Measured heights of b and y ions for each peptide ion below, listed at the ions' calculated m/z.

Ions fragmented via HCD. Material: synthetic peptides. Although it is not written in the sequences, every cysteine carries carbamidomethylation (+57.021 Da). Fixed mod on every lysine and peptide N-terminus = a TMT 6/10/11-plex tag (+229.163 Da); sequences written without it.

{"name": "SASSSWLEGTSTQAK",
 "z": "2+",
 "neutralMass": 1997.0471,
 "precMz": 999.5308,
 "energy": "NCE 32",
 "mz_array": [921.5203,376.2757,1077.5414,1050.5629,835.4147,948.4988,649.3354,447.3128,1163.6470,388.2393,763.4511,475.2714,562.3034,317.2022,575.3714,676.4191,1349.7262,1235.6106,864.4988,1436.7583,1134.5629,1551.7488,1523.7903,1610.8224,1622.7859,1322.6426,1423.6903,1681.8595],
 "intensity_array": [100,85,72,71,67,62,58,50,47,39,39,38,36,32,31,31,24,20,18,17,16,14,13,13,12,9,7,6],
 "ann": ["y(7)","y(1)","b(8)","y(8)","b(6)","b(7)","b(5)","y(2)","y(9)","b(2)","y(5)","b(3)","b(4)","b(1)","y(3)","y(4)","y(10)","b(10)","y(6)","y(11)","b(9)","b(13)","y(12)","y(13)","b(14)","b(11)","b(12)","y(14)"]}

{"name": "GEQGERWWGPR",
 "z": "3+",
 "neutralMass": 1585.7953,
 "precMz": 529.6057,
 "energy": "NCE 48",
 "mz_array": [175.1190,329.1932,416.2343,515.2725,443.7326,701.3518,601.3143,287.1917,544.2928,730.3569,272.1717,586.2914,429.2301,658.3227,536.7723,629.8120,1072.5374],
 "intensity_array": [100,87,82,69,45,41,39,38,36,31,24,14,12,8,4,3,3],
 "ann": ["y(1)","y(3)","b(2)","y(4)","b(6)++","y(5)","b(4)","b(1)","b(3)","b(5)","y(2)","y(9)++","y(6)++","b(9)++","b(7)++","b(8)++","b(7)"]}

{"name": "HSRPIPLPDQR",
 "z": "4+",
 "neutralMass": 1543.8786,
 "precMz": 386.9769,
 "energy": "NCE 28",
 "mz_array": [410.7532,515.2573,303.1775,515.8216,258.1323,274.1712,418.2045,459.2796,306.5221,175.1190],
 "intensity_array": [100,23,21,13,11,5,5,4,3,2],
 "ann": ["b(5)++","y(4)","y(2)","b(7)++","y(4)++","b(5)+++","y(3)","b(6)++","b(6)+++","y(1)"]}